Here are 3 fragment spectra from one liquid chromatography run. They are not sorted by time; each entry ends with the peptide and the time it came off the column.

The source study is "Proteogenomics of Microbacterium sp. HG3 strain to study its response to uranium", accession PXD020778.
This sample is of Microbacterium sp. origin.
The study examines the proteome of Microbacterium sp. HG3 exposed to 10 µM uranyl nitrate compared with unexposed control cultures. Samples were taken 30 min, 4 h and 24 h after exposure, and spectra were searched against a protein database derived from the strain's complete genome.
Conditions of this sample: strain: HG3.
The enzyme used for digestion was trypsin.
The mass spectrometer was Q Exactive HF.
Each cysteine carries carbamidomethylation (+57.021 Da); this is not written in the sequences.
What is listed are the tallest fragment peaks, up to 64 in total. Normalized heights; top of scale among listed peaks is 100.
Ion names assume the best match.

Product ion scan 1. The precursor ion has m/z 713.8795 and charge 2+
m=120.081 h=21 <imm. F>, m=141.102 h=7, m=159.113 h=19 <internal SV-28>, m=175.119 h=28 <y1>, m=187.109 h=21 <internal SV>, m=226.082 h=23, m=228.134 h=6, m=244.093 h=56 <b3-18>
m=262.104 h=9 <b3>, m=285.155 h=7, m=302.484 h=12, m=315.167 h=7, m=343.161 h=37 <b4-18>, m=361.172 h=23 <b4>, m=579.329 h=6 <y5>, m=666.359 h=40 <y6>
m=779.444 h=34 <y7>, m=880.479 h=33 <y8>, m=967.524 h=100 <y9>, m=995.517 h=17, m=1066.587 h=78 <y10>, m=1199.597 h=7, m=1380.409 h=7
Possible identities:
1) SSSVVSTLSSAVFR: very high, 99%
RT: 81.1 min

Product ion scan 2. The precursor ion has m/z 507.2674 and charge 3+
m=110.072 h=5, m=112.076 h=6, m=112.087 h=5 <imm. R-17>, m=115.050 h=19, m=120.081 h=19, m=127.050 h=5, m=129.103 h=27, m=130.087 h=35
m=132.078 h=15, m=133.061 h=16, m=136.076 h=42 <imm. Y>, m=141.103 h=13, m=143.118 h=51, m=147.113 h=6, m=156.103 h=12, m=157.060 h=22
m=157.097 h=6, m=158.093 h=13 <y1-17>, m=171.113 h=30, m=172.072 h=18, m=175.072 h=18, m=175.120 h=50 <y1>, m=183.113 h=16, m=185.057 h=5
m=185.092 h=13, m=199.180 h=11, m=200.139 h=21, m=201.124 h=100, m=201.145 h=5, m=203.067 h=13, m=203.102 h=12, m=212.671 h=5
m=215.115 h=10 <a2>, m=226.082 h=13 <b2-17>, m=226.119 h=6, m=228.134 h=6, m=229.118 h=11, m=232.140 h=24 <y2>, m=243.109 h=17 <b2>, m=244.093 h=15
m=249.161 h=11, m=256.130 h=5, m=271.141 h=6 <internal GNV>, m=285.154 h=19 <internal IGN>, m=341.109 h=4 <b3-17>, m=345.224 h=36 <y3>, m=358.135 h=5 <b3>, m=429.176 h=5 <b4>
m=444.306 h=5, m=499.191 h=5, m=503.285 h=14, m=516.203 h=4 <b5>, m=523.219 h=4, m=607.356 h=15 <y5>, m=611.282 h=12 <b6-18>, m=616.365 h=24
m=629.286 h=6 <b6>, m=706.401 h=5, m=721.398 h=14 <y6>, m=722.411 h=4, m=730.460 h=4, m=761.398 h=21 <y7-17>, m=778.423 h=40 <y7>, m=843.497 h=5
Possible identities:
1) NQDASLIGNVYLGR: very high, 99%
RT: 69.1 min

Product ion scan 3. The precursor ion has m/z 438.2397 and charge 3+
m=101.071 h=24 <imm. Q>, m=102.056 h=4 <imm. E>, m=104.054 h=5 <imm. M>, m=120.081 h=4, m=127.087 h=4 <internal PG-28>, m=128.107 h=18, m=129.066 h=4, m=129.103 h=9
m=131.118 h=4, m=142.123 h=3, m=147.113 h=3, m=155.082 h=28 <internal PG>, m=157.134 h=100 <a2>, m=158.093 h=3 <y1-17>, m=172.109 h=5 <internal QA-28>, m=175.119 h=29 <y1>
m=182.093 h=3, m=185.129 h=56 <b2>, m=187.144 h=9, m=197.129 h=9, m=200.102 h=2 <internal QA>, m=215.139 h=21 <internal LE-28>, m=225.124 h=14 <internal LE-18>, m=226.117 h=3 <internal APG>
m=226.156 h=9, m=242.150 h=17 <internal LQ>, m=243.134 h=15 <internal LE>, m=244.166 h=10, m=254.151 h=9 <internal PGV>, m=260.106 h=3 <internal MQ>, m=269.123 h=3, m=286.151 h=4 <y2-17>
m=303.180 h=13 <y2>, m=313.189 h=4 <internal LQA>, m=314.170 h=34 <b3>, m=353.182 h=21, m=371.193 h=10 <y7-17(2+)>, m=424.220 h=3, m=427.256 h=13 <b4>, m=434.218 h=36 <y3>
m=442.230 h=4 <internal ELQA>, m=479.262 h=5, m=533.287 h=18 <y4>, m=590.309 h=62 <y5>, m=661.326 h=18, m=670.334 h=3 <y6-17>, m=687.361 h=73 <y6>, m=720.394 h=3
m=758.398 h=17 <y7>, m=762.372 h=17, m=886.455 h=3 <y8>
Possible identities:
1) ALELQAPGVMQR: very high, 99%
RT: 56.2 min